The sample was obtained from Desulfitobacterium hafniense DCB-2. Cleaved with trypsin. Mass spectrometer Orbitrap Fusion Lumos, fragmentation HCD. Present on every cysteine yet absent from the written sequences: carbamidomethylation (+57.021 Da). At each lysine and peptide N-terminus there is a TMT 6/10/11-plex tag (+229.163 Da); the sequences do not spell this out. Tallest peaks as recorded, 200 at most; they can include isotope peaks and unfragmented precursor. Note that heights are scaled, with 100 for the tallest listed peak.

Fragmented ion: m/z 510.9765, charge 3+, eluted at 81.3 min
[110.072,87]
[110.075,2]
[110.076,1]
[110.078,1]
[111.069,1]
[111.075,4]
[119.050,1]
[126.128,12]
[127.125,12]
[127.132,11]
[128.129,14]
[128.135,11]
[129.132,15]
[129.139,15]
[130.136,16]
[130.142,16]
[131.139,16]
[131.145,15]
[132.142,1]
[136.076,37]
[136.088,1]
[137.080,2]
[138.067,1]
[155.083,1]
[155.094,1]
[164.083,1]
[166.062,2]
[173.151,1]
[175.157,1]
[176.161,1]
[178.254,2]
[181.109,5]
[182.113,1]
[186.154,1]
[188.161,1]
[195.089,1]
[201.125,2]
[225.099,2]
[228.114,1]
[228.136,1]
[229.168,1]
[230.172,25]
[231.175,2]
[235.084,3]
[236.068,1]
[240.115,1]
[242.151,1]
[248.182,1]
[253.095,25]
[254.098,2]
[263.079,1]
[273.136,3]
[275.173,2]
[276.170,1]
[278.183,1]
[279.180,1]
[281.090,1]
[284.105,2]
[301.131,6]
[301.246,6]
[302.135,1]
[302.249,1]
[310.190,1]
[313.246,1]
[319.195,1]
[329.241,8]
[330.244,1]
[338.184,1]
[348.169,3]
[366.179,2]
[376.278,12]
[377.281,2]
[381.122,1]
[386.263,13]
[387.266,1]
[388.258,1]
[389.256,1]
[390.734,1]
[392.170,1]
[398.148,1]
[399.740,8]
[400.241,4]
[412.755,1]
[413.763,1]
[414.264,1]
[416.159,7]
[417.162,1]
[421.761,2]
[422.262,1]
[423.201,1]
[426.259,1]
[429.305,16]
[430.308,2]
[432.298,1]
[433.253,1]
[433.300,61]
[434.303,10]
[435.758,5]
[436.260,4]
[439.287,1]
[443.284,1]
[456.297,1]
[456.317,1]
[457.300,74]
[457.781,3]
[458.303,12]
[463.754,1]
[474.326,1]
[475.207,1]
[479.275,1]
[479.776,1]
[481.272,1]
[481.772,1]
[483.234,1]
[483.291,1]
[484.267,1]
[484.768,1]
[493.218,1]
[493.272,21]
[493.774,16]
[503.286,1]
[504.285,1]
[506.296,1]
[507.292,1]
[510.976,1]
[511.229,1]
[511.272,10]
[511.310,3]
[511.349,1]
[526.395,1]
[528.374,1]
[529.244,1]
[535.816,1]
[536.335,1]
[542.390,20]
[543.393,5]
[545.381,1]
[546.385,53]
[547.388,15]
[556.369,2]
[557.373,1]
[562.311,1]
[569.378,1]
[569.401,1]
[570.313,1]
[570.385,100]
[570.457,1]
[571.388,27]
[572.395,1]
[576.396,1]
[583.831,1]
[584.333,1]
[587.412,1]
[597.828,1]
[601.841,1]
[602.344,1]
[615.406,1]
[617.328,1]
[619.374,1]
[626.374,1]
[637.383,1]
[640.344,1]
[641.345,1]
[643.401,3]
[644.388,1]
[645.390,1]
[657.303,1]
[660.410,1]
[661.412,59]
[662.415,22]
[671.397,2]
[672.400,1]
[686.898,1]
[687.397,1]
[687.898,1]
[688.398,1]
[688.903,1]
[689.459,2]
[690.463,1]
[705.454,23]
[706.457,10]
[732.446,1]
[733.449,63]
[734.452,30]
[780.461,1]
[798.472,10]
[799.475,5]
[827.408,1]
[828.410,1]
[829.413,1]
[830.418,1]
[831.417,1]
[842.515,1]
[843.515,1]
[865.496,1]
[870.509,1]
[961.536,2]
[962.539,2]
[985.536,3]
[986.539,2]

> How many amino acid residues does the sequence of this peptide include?
It contains 10 residues.

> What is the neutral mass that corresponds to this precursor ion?
Mass (neutral) 1529.908 Da, computed as (m/z − 1.00728) × 3.

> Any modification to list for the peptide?
The answer is no.

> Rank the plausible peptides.
VGALYHDIGK
P(correct): 99%
Could also be: nothing close

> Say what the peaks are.
imm(H) (110.072), reporter (126.128), reporter (127.125), reporter (127.132), reporter (128.129), reporter (128.135), reporter (129.132), reporter (129.139), reporter (130.136), reporter (130.142), reporter (131.139), reporter (131.145), reporter M+1 (132.142), imm(Y) (136.076), imm(Y) M+1 (137.080), int. HD-CO (225.099), whole tag (230.172), whole tag M+1 (231.175), int. GAL (242.151), int. HD (253.095), int. HD M+1 (254.098), int. YH-CO (273.136), int. YH (301.131), a1+ (301.246), int. YH M+1 (302.135), a1+ M+1 (302.249), b1+ (329.241), b1+ M+1 (330.244), int. HDI (366.179), y1+ (376.278), y1+ M+1 (377.281), b2+ (386.263), b2+ M+1 (387.266), y5-H2O++ (390.734), y5++ (399.740), y5++ M+1 (400.241), int. YHD (416.159), int. YHD M+1 (417.162), int. HDIG (423.201), a3+ (429.305), a3+ M+1 (430.308), y2+ (433.300), y2+ M+1 (434.303), b6++ (435.758), b6++ M+1 (436.260), b3-H2O+ (439.287), b3+ (457.300), b3+ M+1 (458.303), y6++ (481.272), b7-H2O++ (484.267), b7-H2O++ M+1 (484.768), b7++ (493.272), b7++ M+1 (493.774), precursor+++ (510.976), y3-H2O+ (528.374), int. LYHD (529.244), a4+ (542.390), a4+ M+1 (543.393), y3+ (546.385), y3+ M+1 (547.388), b4+ (570.385), b4+ M+1 (571.388), b4+ M+2 (572.395), y9++ (601.841), y9++ M+1 (602.344), y4-H2O+ (643.401), y4-NH3+ (644.388), y4-NH3+ M+1 (645.390), y4+ (661.412), y4+ M+1 (662.415), a5+ (705.454), a5+ M+1 (706.457), b5+ (733.449), b5+ M+1 (734.452), y5-H2O+ (780.461), y5+ (798.472), y5+ M+1 (799.475), a6+ (842.515), a6+ M+1 (843.515), b6+ (870.509), y6+ (961.536), y6+ M+1 (962.539), b7+ (985.536), b7+ M+1 (986.539)